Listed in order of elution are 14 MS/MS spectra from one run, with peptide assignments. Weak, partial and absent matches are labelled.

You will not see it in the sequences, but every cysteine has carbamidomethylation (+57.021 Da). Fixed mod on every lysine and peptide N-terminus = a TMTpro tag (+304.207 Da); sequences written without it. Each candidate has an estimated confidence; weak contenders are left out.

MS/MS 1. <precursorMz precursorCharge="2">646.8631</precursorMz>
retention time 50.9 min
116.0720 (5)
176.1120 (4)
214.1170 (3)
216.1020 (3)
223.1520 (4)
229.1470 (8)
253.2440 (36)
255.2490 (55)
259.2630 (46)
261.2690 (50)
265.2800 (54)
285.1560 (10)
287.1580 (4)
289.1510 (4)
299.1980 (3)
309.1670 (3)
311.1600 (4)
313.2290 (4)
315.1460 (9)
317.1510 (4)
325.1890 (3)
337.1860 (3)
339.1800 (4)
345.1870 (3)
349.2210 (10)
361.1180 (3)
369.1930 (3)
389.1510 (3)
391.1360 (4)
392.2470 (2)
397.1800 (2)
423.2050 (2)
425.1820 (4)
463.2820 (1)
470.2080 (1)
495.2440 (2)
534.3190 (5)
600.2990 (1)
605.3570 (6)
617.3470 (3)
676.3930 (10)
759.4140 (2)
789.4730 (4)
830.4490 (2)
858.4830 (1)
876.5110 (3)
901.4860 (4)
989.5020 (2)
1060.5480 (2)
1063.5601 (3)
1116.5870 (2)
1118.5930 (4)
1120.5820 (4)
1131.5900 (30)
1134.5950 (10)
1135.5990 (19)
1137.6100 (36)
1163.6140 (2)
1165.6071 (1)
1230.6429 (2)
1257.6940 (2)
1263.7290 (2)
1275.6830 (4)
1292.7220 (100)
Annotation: 309.17 (y5++); 392.25 (b1); 463.28 (b2); 534.32 (b3); 600.30 (y5-NH3); 605.36 (b4); 676.39 (b5); 759.41 (y7); 789.47 (b6); 830.45 (y8); 876.51 (b7); 901.49 (y9); 1118.59 (b9); 1292.72 (precursor)
Peptide call: SAAAALSQNR
Probability: 90%
Elemental formula: C47[13C]7H94N16[15N]2O18
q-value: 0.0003
Cleavage: one end was not made by the enzyme

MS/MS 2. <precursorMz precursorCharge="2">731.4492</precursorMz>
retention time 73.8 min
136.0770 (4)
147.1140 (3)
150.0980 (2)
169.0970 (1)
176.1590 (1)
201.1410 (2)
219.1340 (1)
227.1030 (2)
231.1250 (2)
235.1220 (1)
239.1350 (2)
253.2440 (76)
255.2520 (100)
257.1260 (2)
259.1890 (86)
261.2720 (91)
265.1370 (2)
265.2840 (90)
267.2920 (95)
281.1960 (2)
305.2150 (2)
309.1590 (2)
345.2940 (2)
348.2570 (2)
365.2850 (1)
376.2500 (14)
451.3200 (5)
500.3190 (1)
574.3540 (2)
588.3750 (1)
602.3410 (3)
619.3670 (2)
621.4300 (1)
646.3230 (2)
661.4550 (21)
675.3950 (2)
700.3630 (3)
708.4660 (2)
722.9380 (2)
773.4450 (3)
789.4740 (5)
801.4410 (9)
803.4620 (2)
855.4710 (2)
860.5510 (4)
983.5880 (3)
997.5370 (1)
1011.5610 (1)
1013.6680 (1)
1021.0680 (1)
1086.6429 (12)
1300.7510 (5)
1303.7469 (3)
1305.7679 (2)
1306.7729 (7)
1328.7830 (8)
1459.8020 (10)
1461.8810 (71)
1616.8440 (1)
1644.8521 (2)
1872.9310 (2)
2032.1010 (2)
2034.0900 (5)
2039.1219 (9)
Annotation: none made
Peptide call: unassigned

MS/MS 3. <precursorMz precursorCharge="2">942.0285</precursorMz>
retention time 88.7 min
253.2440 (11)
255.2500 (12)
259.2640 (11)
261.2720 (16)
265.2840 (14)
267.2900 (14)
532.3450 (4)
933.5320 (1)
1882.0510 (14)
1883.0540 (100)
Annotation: 532.35 (b3); 933.53 (precursor-NH3++); 1883.05 (precursor)
Peptide call: AGVPQSVTECVK
Probability: 60%
Next best: something else (prob. 40%)

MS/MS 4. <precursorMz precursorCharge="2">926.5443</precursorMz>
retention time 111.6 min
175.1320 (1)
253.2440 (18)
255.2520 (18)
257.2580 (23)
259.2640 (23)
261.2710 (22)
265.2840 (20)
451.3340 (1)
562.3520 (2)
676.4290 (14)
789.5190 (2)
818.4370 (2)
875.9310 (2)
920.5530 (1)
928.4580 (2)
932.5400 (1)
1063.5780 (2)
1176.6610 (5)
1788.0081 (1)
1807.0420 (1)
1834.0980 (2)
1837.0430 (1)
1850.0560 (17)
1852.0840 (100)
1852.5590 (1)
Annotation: 562.35 (b3); 676.43 (y4); 789.52 (y5); 920.55 (y6); 932.54 (b6); 1063.58 (b7); 1176.66 (b8); 1852.08 (precursor)
Peptide call: GTVQEIMIPAGK
Probability: 90%
Elemental formula: C70[13C]14H144N16[15N]4O23S
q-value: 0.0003
Cleavage: one end was not made by the enzyme

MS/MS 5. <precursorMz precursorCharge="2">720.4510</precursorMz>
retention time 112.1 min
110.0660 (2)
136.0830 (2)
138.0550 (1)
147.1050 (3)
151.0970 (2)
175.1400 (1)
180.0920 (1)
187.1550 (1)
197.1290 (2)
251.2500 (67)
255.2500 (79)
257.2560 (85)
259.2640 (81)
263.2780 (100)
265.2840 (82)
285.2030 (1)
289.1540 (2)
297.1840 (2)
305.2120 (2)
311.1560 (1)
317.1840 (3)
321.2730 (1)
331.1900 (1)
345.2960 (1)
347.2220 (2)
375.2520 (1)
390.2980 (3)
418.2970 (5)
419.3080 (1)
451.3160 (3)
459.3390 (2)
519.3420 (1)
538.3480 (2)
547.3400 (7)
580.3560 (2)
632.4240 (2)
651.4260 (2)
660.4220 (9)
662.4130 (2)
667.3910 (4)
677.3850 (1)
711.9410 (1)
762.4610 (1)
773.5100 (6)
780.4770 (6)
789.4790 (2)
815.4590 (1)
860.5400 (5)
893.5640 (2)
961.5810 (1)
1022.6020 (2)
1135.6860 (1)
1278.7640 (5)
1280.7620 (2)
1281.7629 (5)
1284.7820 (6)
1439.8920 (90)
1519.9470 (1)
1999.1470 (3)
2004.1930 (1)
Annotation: 305.21 (intact tag); 390.30 (a1); 418.30 (b1); 451.32 (y1); 519.34 (a2); 547.34 (b2); 580.36 (y2); 632.42 (a3); 660.42 (b3); 667.39 (y3); 711.94 (precursor-NH3++); 762.46 (y4-H2O); 773.51 (b4); 780.48 (y4); 860.54 (b5); 893.56 (y5); 1022.60 (y6); 1439.89 (precursor)
Peptide call: IEILSEK
Probability: 85%
Next best: something else (prob. 15%)
Elemental formula: C53[13C]14H116N10[15N]4O19
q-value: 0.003
Cleavage: one end was not made by the enzyme

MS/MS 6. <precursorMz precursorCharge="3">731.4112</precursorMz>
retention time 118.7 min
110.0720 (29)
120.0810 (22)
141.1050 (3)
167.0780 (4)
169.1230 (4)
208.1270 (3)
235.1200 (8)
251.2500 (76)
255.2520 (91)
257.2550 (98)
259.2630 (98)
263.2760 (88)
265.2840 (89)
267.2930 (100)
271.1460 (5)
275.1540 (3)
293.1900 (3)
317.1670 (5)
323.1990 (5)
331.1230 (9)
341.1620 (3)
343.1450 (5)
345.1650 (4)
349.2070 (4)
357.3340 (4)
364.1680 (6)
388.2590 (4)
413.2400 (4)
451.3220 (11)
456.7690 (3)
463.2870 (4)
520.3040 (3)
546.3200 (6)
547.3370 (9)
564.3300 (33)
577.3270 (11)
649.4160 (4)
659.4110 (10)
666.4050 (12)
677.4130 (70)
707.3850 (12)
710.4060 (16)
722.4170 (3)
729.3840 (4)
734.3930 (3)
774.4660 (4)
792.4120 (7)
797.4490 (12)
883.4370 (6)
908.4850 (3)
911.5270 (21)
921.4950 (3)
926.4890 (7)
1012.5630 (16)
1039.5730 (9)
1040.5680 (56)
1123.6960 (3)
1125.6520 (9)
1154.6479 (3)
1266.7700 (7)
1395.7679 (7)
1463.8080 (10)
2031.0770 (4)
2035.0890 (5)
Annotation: 110.07 (imm. H); 451.32 (y1); 463.29 (b2); 546.32 (b3-H2O); 564.33 (b3); 577.33 (b8++); 649.42 (a4); 659.41 (b4-H2O); 666.41 (y3); 677.41 (b4); 774.47 (b5); 797.45 (y4); 908.49 (y5-H2O); 911.53 (b6); 926.49 (y5); 1039.57 (y6); 1040.57 (b7); 1395.77 (b10)
Peptide call: SATLPHEILEMTNK
Probability: 99%
Elemental formula: C84[13C]14H164N20[15N]4O29S
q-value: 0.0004
Cleavage: one end was not made by the enzyme

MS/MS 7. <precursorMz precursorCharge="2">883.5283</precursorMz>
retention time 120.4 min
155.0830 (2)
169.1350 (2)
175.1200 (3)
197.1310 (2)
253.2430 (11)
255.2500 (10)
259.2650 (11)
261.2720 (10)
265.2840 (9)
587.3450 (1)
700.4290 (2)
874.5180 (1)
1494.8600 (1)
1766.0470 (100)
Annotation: 175.12 (y1); 587.35 (b3); 700.43 (b4); 874.52 (precursor-H2O++); 1766.05 (precursor)
Peptide call: GPQITGPIEVPVVR
Probability: 60%
Next best: something else (prob. 40%)

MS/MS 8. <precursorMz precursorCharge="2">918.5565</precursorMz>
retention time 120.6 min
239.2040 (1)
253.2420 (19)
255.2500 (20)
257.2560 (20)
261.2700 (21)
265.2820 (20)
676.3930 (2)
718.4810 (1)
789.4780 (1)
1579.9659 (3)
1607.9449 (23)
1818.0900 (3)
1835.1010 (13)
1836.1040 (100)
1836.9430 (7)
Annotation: 676.39 (b5); 718.48 (y4); 789.48 (b6); 1579.97 (a11); 1607.94 (b11); 1836.10 (precursor)
Peptide call: GGSAVISLEGKPL
Probability: 90%
Elemental formula: C70[13C]14H144N16[15N]4O24
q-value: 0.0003
Protein: Cofilin 1, non-muscle (Cfl1, G3IDM2)
Cleavage: one end was not made by the enzyme

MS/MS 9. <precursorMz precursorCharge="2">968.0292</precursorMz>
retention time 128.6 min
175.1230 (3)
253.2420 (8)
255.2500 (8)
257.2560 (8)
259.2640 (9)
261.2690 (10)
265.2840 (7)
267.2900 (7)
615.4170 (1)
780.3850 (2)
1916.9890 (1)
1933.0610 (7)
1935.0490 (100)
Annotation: 615.42 (y5); 780.39 (b4); 1935.05 (precursor)
Peptide call: SMEQPGGTLDLTLIR
Probability: 60%
Next best: something else (prob. 40%)

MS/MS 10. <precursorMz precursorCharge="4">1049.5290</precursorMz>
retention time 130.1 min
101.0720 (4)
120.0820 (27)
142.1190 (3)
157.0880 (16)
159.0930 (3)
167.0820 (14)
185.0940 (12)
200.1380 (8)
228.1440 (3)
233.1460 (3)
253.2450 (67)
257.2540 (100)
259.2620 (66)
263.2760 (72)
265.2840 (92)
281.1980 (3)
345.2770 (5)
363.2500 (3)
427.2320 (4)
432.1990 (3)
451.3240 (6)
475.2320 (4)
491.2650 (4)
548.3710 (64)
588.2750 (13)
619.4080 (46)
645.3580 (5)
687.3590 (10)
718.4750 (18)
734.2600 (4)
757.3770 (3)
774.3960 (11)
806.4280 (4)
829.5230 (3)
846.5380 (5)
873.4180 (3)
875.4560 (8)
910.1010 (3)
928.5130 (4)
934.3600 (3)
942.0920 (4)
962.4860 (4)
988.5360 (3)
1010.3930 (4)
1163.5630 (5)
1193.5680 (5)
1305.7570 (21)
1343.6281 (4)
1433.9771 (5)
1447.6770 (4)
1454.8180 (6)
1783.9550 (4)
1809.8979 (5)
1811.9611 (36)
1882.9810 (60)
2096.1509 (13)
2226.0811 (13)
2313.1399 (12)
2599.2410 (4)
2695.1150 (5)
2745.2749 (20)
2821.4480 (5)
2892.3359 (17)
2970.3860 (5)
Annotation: 101.07 (imm. Q); 120.08 (imm. F); 159.09 (imm. W); 451.32 (y1); 548.37 (y2); 588.28 (int. PSFGAQ); 619.41 (y3); 718.48 (y4); 774.40 (b4); 829.52 (y5-NH3); 846.54 (y5); 875.46 (b5); 962.49 (b6); 1163.56 (b8); 1305.76 (y10); 1783.96 (a11); 1811.96 (b11); 1882.98 (b12); 2313.14 (y19); 2970.39 (b22-NH3)
Peptide call: DAPWTSNSSEKAPDM[Oxidation]S[Dehydrated]SSEEFPSFGAQVAPK
Probability: 5%
Next best: DAPWTSNSSEKAPDM[Oxidation]SS[Dehydrated]SEEFPSFGAQVAPK (prob. 5%); DAPWTSNSSEKAPDM[Oxidation]SSS[Dehydrated]EEFPSFGAQVAPK (prob. 5%); DAPWTSNSSEKAPD[Dehydrated]M[Oxidation]SSSEEFPSFGAQVAPK (prob. 5%); something else (prob. 80%)
Positional isomers that this scan does not fully resolve.

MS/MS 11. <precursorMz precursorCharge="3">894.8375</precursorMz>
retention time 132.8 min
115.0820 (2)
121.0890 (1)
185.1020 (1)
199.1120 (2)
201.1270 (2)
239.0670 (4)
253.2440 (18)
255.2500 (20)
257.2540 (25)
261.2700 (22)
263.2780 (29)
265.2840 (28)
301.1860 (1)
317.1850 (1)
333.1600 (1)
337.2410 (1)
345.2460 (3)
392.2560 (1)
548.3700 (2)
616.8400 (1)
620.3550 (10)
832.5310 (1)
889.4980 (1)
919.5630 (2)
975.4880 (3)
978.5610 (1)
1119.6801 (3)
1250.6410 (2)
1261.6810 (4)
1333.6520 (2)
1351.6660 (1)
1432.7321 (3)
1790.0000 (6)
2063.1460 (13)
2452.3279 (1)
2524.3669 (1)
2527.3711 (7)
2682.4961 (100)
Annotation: 548.37 (y2); 620.36 (b3); 832.53 (y5); 919.56 (y6); 975.49 (b6); 1119.68 (y8); 1333.65 (b9-H2O); 1351.67 (b9); 1432.73 (b10-H2O); 2063.15 (y16); 2682.50 (precursor)
Peptide call: SLDPEEQFTVLSLSAGRPK
Probability: 90%
Elemental formula: C107[13C]14H198N26[15N]4O37
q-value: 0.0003
Cleavage: one end was not made by the enzyme

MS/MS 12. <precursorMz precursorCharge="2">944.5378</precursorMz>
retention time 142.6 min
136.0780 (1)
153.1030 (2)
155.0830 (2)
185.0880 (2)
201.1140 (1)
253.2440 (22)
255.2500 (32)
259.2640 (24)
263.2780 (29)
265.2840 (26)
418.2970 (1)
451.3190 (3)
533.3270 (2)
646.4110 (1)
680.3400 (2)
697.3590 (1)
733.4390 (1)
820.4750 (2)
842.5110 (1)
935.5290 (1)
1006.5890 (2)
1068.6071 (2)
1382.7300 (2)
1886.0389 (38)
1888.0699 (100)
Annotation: 418.30 (b1); 451.32 (y1); 533.33 (b2); 646.41 (b3); 733.44 (b4); 820.48 (b5); 842.51 (y4); 935.53 (precursor-H2O++); 1068.61 (y6); 1888.07 (precursor)
Peptide call: IDISSPEFMIK
Probability: 90%
Elemental formula: C74[13C]14H144N14[15N]4O24S
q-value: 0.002
Cleavage: one end was not made by the enzyme

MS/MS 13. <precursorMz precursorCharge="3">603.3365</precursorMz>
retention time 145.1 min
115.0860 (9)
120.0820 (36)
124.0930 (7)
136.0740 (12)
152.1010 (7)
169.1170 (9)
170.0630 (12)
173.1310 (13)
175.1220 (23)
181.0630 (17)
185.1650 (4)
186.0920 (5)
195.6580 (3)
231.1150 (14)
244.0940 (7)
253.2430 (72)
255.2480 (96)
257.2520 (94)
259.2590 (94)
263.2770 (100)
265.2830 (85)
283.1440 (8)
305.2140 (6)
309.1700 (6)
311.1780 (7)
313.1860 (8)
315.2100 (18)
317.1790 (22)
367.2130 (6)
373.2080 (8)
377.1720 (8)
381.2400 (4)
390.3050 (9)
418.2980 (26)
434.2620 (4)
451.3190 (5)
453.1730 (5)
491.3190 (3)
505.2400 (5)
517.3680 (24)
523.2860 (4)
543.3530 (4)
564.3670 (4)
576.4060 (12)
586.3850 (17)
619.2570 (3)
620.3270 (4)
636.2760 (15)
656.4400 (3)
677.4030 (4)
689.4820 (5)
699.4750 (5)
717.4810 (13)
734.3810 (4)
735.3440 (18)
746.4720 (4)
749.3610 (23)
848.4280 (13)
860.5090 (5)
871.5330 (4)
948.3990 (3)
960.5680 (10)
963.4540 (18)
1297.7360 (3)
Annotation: 305.21 (intact tag); 390.31 (a1); 418.30 (b1); 505.24 (y4); 517.37 (b2); 576.41 (a3); 586.39 (b3-H2O); 636.28 (y5); 699.48 (b4-H2O); 717.48 (b4); 749.36 (y6); 848.43 (y7); 960.57 (b6); 963.45 (y8)
Peptide call: IVSLQDVLMQDSR
Probability: 99%
Elemental formula: C71[13C]7H135N19[15N]2O25S
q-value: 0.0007
Protein: Cell division control protein 2-like (Cdk1, G3HVL1)
Cleavage: one end was not made by the enzyme

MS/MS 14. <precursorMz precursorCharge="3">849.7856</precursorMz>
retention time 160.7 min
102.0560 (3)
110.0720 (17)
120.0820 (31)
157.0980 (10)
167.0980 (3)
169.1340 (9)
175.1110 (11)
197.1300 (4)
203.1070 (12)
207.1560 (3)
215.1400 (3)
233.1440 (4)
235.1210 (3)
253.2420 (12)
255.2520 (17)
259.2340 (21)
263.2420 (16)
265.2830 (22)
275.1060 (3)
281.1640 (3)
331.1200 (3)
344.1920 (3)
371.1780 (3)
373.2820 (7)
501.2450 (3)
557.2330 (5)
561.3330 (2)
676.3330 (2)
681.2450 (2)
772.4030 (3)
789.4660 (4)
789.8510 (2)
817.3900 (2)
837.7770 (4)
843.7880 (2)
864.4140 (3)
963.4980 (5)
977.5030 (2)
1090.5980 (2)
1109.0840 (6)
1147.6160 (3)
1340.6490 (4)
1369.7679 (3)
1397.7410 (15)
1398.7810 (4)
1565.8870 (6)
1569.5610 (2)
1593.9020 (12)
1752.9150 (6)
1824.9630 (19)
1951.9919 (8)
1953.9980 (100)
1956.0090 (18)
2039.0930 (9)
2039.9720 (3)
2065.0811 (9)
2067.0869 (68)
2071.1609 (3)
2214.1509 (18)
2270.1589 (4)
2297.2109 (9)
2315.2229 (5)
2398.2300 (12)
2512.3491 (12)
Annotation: 102.06 (imm. E); 110.07 (imm. H); 120.08 (imm. F); 169.13 (int. PV-CO); 197.13 (int. PV); 215.14 (y2-H2O); 235.12 (int. HP); 561.33 (b2); 772.40 (b4-NH3); 843.79 (precursor-H2O+++); 977.50 (b6); 1090.60 (b7); 1147.62 (b8); 1565.89 (a12); 1593.90 (b12); 1824.96 (b14); 1954.00 (b15); 2039.09 (a16); 2067.09 (b16); 2214.15 (b17); 2297.21 (b18-H2O); 2315.22 (b18); 2398.23 (b19-H2O)
Peptide call: QQLDSTIGIHPVCAEIFTTL
Probability: 95%
Elemental formula: C107[13C]7H184N26[15N]2O35S
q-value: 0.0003
Cleavage: one end was not made by the enzyme

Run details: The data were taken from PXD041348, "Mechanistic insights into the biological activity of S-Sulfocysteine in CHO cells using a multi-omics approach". The sample was sourced from Cricetulus griseus. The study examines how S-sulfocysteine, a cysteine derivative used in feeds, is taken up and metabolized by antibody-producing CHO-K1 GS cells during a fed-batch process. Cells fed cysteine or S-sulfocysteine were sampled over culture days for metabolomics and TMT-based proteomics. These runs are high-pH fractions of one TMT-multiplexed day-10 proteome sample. Digestion protease: trypsin. What were the spectra measured on? timsTOF Pro.